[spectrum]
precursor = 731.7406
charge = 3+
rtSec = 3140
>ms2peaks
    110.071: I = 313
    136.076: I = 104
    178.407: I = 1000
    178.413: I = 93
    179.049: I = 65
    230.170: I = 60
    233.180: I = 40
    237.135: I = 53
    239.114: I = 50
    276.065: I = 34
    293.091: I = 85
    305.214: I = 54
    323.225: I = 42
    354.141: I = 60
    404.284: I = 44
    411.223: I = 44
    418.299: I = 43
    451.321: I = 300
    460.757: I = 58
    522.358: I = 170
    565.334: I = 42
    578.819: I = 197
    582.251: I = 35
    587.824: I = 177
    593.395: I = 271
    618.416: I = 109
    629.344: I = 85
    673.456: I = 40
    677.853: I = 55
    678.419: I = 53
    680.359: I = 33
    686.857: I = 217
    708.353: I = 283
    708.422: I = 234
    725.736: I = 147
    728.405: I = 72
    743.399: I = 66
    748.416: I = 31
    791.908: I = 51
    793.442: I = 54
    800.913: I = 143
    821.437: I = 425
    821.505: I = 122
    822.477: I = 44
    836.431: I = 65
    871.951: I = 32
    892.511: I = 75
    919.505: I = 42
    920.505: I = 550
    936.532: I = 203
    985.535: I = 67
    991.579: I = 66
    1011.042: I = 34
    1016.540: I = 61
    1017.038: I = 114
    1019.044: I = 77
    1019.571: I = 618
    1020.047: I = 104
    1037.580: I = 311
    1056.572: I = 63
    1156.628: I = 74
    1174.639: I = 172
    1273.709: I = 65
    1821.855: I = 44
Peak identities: 451.321 (y1+) | 522.358 (y2+) | 593.395 (y3+) | 708.422 (y4+) | 821.505 (y5+) | 936.532 (y6+) | 1037.580 (y7+) | 1174.639 (y8+) | 587.824 (y8++) | 1273.709 (y9+) | 708.353 (b3+) | 821.437 (b4+) | 920.505 (b5+) | 1019.571 (b6+) | 1156.628 (b7+) | 578.819 (b7++) | 629.344 (b8++) | 686.857 (b9++) | 743.399 (b10++) | 800.913 (b11++) | 836.431 (b12++) | 871.951 (b13++) | 919.505 (y6-NH3+) | 677.853 (b9-H2O++) | 791.908 (b11-H2O++) | 680.359 (a3+) | 793.442 (a4+) | 892.511 (a5+) | 991.579 (a6+) | 725.736 (precursor-H2O+++) | 237.135 (int(VH)) | 239.114 (int(HT)) | 354.141 (int(HTD)) | 110.071 (H immonium) | 136.076 (Y immonium) | 305.214 (cleaved tag)
Possible sequences:
1. (tmtpro)-Q(-nh3)YELVVHTDIDAAK(tmtpro) (prob. 0.70)
2. other (prob. 0.30)

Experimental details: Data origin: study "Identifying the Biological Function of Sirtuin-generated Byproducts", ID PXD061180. The analysed material came from Homo sapiens. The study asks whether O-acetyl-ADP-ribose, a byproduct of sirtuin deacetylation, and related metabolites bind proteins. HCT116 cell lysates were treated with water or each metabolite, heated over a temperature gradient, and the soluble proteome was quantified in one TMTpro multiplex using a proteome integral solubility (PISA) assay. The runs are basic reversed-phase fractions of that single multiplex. Recorded for this sample: strain: HCT116; material: cell lysate; extract: soluble fraction after 48-58 °C heat gradient; multiplexed treatments: water control, O-acetyl-ADP-ribose, ADP-ribose, nicotinamide, NAD, AMP (1 mM each). Protease: trypsin. Precursors were fragmented using HCD; instrument: Orbitrap Fusion Lumos.